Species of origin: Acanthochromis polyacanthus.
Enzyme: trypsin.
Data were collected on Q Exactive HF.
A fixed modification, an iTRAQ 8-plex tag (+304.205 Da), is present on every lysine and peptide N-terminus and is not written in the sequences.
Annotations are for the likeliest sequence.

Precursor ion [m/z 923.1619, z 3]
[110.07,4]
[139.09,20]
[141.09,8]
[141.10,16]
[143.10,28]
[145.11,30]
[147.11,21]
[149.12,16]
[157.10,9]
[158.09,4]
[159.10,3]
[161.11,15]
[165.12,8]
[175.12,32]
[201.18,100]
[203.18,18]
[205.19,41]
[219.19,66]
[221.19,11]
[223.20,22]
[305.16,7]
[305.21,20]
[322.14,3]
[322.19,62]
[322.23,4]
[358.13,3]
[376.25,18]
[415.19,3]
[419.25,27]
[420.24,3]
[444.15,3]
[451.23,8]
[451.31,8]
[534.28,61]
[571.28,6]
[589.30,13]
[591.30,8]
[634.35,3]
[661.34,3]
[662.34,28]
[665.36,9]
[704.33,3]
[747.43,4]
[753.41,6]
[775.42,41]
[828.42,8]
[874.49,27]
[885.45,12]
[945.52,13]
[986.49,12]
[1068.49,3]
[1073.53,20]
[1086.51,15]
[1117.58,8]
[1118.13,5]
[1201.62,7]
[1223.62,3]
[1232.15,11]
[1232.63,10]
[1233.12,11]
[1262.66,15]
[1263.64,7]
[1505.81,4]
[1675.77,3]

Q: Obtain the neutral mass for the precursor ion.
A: The calculation (m/z − 1.00728) × 3 returns 2766.464 Da.

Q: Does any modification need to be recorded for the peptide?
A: Negative.

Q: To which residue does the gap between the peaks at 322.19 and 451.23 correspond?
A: The gap equals 129.04 and corresponds to glutamate (E), which has a residue mass of 129.04.

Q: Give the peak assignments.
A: 158.09 y1-17, 175.12 y1, 305.16 y2-17, 305.21 cleaved tag, 322.19 y2, 419.25 b1, 451.23 y3, 534.28 b2, 591.30 b3, 634.35 a4, 662.34 b4, 665.36 y5, 747.43 a5, 753.41 y10^2+, 775.42 b5, 828.42 y6, 874.49 b6, 885.45 y7, 945.52 b7, 986.49 y8, 1073.53 y9, 1117.58 y18^2+, 1262.66 b10, 1505.81 y10

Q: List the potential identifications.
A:
1) NDGALVATTDKSTGYTLEFR [0.99]

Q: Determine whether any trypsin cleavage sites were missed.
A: 1 left uncut: after K11.

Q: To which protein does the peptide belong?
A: Fascin (A0A3Q1G616), residues 201 to 220.

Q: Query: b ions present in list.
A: b1, b2, b3, b4, b5, b6, b7 and b10.

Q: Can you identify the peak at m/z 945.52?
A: What appears at m/z 945.52 is b7, namely the first 7 residues (NDGALVA), charge 1+.